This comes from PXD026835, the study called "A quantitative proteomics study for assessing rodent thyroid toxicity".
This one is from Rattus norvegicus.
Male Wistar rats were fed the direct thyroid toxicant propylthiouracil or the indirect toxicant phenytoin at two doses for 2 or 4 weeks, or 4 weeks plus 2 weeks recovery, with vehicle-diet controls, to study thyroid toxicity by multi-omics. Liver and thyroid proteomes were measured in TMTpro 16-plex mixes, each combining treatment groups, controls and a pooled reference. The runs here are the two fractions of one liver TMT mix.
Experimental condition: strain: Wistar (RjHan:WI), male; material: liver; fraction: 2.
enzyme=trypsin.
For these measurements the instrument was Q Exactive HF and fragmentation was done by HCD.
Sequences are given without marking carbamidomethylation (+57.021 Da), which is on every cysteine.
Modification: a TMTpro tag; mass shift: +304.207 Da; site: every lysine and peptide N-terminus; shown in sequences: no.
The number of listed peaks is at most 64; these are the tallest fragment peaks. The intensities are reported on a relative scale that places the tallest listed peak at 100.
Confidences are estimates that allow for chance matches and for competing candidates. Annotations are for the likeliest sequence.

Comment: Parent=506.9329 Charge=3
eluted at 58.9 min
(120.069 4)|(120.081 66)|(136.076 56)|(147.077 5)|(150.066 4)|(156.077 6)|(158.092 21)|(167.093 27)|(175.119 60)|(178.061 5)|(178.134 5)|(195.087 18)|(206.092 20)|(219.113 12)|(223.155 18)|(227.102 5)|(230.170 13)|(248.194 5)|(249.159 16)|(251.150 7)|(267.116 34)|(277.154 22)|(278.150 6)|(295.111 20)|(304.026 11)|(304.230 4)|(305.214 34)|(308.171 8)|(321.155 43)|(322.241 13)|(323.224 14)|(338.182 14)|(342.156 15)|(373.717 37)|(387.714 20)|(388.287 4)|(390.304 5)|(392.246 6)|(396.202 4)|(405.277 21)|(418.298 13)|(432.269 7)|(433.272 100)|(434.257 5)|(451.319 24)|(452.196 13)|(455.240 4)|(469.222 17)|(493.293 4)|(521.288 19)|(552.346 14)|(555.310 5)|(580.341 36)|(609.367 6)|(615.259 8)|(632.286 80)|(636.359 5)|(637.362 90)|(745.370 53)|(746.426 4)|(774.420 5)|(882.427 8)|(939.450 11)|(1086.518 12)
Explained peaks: y1+ (175.119), y2+ (338.182), y3+ (469.222), y4+ (632.286), y5+ (745.370), y6+ (882.427), y7+ (939.450), y8+ (1086.518), b1+ (433.272), b2+ (580.341), b3+ (637.362), b4+ (774.420), b4++ (387.714), y1-NH3+ (158.092), y2-NH3+ (321.155), y3-NH3+ (452.196), y4-NH3+ (615.259), a1+ (405.277), a2+ (552.346), a3+ (609.367), a4+ (746.426), int. GH-CO (167.093), int. GH (195.087), int. HI-CO (223.155), int. IY-CO (249.159), int. HI (251.150), int. YM-CO (267.116), int. IY (277.154), int. YM (295.111), int. GHI (308.171), int. FGH (342.156), int. FGHI (455.240), immonium F (120.081), immonium Y (136.076), whole tag (305.214)
Top hit: QFGHIYMYR
Conf.: confident, 99%
Precursor mass error: -0.3 ppm
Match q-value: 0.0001
Protein match: Urocanate hydratase (Uroc1, D3ZIC2)
Position in protein: 70-78
Taxon: Rattus norvegicus